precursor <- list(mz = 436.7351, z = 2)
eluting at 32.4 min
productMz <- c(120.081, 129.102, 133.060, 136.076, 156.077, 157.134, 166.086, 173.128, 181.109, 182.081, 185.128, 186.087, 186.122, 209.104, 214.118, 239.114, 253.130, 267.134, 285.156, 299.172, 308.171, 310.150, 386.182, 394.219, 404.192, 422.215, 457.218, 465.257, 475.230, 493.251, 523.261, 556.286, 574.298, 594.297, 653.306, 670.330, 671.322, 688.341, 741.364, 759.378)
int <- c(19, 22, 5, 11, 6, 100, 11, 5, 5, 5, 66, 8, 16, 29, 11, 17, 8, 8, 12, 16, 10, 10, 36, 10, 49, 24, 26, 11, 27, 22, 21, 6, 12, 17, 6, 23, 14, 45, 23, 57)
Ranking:
1. IANVAHTF [99%]
Calculated monoisotopic mass: 871.4552 Da
Precursor mass error: +0.5 ppm
Explained intensity: 80%
Bond coverage: 7 of 7
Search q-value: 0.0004
Taxon: Homo sapiens
Measured neutral mass: 871.456 Da
Order not shown by the fragments: none
Peaks accounted for:
  166.09 y1
  267.13 y2
  404.19 y3
  475.23 y4
  574.30 y5
  688.34 y6
  759.38 y7
  185.13 b2
  299.17 b3
  386.18 y3-H2O
  457.22 y4-H2O
  556.29 y5-H2O
  670.33 y6-H2O
  741.36 y7-H2O
  157.13 a2
  181.11 int. AH-CO
  186.09 int. AN
  186.12 int. NV-CO
  209.10 int. AH
  214.12 int. NV
  239.11 int. HT
  285.16 int. ANV
  308.17 int. VAH
  310.15 int. AHT
  422.22 int. NVAH
  120.08 imm(F)

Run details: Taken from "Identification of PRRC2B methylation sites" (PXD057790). Derived from Homo sapiens. The study asks whether arginines in the RG-rich regions of the human RNA-binding protein PRRC2B are methylated. HA-tagged PRRC2B was immunoprecipitated from transfected HEK 293T cells, digested with chymotrypsin and analysed by LC-MS/MS to map methylated arginines. Experimental condition: strain: HEK 293T; extract: chymotrypsin digest. Cleavage enzyme: chymotrypsin. These are HCD spectra acquired on Q Exactive.